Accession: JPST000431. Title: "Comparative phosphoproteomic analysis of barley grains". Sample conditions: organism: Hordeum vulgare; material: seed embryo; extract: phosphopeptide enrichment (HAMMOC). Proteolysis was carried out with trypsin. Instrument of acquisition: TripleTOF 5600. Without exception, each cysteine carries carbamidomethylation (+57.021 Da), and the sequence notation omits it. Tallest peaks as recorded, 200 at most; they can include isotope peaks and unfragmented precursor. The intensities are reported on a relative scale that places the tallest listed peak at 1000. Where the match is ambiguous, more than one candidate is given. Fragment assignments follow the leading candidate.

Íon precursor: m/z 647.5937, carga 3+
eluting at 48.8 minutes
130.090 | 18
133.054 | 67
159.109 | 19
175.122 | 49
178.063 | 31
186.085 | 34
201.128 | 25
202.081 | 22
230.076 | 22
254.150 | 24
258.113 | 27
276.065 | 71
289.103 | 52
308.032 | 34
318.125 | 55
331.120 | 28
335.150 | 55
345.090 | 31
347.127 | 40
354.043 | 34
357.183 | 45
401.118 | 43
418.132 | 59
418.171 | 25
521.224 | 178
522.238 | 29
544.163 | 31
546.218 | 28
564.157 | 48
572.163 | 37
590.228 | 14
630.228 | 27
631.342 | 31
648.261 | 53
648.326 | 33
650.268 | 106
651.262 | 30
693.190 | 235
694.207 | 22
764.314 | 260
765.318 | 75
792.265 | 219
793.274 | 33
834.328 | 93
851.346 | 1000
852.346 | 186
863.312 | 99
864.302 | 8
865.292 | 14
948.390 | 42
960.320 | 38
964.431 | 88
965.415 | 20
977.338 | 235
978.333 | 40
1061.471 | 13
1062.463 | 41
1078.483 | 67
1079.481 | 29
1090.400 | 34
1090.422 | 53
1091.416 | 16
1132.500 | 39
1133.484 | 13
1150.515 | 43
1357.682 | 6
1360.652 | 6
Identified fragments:
y1	175.12
y2	335.15
y3	521.22
y4	650.27
y5	764.31
y6	851.35
y7	964.43
y8	1078.48
b2	276.07
b4	564.16
b5	693.19
b6	792.27
b7	863.31
b8	977.34
b9	1090.42
y2-17	318.13
y6-17	834.33
y9-17	1132.50
b8-17	960.32
AN internal	186.09
SN internal	202.08
y5+i	765.32
b6+i	793.27
y6+i	852.35
b8+i	978.33
y8+i	1079.48
b9+i	1091.42
Likeliest peptide: DCCQEVANISNEWCR, 0.99
Modified residues: only the fixed ones | Elemental formula: C76H117N25O29S3 | Mass error: -1.0 ppm